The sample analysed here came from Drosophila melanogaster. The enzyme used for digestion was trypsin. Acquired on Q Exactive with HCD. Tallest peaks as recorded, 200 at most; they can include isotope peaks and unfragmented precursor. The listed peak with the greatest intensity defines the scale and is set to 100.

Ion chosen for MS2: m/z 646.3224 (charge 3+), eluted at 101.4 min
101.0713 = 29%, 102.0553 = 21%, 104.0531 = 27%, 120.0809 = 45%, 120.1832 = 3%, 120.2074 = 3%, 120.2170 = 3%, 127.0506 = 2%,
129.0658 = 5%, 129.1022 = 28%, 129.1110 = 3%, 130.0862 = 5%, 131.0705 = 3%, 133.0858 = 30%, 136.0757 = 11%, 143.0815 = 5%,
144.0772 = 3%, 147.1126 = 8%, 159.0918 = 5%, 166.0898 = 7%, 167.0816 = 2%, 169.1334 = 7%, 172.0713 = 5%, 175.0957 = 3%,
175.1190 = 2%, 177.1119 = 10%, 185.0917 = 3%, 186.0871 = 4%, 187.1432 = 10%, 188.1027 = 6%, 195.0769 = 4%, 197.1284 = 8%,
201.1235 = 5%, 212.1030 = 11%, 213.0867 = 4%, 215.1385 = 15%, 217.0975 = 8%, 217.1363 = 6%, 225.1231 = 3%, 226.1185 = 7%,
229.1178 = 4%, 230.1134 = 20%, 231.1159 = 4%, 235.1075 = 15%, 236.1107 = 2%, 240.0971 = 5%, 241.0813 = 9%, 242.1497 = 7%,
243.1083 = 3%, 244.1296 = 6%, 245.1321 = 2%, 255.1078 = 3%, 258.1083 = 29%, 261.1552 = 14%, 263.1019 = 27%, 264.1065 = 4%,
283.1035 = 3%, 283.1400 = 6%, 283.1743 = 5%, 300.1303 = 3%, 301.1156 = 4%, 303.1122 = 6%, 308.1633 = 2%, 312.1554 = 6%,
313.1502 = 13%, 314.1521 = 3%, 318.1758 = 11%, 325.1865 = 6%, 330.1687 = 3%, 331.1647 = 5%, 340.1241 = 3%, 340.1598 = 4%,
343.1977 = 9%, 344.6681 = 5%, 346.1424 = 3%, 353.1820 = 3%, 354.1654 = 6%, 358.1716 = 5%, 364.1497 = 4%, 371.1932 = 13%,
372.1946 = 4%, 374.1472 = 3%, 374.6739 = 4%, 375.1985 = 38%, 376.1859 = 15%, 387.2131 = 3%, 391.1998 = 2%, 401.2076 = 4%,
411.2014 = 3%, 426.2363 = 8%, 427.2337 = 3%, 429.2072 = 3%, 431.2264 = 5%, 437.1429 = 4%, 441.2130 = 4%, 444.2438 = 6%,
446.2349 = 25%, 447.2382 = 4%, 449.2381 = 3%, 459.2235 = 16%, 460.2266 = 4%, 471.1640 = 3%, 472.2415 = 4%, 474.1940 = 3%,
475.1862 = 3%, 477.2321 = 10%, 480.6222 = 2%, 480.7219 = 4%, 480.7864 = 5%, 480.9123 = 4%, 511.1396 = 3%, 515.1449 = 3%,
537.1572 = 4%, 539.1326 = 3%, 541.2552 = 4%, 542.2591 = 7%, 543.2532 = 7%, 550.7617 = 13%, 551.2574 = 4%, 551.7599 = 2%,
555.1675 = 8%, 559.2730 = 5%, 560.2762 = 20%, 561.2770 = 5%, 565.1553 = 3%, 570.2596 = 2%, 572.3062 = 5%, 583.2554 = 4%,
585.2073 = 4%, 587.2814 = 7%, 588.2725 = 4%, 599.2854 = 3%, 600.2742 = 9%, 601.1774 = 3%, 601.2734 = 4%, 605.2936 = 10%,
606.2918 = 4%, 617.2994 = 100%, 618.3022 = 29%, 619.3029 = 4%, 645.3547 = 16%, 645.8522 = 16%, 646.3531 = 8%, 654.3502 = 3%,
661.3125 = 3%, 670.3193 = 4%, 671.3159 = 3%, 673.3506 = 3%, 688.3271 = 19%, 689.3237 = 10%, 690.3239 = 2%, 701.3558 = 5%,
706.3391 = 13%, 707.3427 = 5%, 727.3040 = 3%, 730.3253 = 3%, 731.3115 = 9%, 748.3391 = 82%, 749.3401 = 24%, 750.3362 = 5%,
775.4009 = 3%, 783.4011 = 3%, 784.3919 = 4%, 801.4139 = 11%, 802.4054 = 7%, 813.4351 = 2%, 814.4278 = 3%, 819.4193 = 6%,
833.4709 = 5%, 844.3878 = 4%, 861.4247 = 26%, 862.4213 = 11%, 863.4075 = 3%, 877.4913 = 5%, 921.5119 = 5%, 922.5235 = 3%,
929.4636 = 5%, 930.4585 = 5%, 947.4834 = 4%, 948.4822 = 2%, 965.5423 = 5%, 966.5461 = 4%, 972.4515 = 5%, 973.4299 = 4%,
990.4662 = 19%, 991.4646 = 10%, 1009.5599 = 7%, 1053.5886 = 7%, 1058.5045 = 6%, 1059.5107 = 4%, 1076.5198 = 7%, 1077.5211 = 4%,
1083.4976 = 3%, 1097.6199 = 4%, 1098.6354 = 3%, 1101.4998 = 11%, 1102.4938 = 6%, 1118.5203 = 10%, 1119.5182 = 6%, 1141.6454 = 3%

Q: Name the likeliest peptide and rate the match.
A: FDLTQTIQELMGNAGGNK
ID confidence: 0.99

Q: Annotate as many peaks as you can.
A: 147.1126 y1, 261.1552 y2, 318.1758 y3, 375.1985 y4, 188.1027 y4++, 446.2349 y5, 560.2762 y6, 617.2994 y7, 748.3391 y8, 374.6739 y8++, 861.4247 y9, 990.4662 y10, 1118.5203 y11, 263.1019 b2, 376.1859 b3, 477.2321 b4, 605.2936 b5, 706.3391 b6, 819.4193 b7, 947.4834 b8, 1076.5198 b9, 129.1022 y1-H2O, 130.0862 y1-NH3, 244.1296 y2-NH3, 429.2072 y5-NH3, 543.2532 y6-NH3, 600.2742 y7-NH3, 731.3115 y8-NH3, 844.3878 y9-NH3, 972.4515 y10-H2O, 973.4299 y10-NH3, 1101.4998 y11-NH3, 550.7617 y11-H2O++, 358.1716 b3-H2O, 459.2235 b4-H2O, 587.2814 b5-H2O, 588.2725 b5-NH3, 688.3271 b6-H2O, 801.4139 b7-H2O, 802.4054 b7-NH3, 929.4636 b8-H2O, 1058.5045 b9-H2O, 235.1075 a2, 449.2381 a4, 129.0658 int. AG, 144.0772 int. GN-CO, 172.0713 int. GN, 186.0871 int. NA, 187.1432 int. LT-CO, 197.1284 int. LT-H2O, 201.1235 int. DL-CO, 212.1030 int. TQ-H2O, 215.1385 int. LT, 217.1363 int. LM-CO, 229.1178 int. DL, 230.1134 int. TQ, 240.0971 int. QE-H2O, 242.1497 int. IQ, 243.1083 int. GNA, 245.1321 int. LM, 258.1083 int. QE, 300.1303 int. GNAG, 303.1122 int. MGN, 325.1865 int. LTQ-H2O, 343.1977 int. LTQ, 353.1820 int. IQE-H2O, 371.1932 int. IQE, 374.1472 int. MGNA, 444.2438 int. LTQT, 472.2415 int. TIQE, 101.0713 imm. Q, 102.0553 imm. E, 104.0531 imm. M, 120.0809 imm. F, 231.1159 int. TQ isotope, 236.1107 a2 isotope, 264.1065 b2 isotope, 372.1946 int. IQE isotope, 447.2382 y5 isotope, 460.2266 b4-H2O isotope, 561.2770 y6 isotope, 601.2734 y7-NH3 isotope, 606.2918 b5 isotope, 618.3022 y7 isotope, 619.3029 y7 2nd isotope, 707.3427 b6 isotope, 749.3401 y8 isotope, 862.4213 y9 isotope, 948.4822 b8 isotope, 991.4646 y10 isotope, 1059.5107 b9-H2O isotope, 1077.5211 b9 isotope, 1102.4938 y11-NH3 isotope, 1119.5182 y11 isotope

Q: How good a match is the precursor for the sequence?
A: By calculation the m/z is 646.3193, which means an error of +4.8 ppm.

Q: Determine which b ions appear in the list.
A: b2, b3, b4, b5, b6, b7, b8 and b9.

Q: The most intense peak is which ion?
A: Ion y7 is the peak at m/z 617.2994: the last 7 residues (GNAGGNK), charge 1+.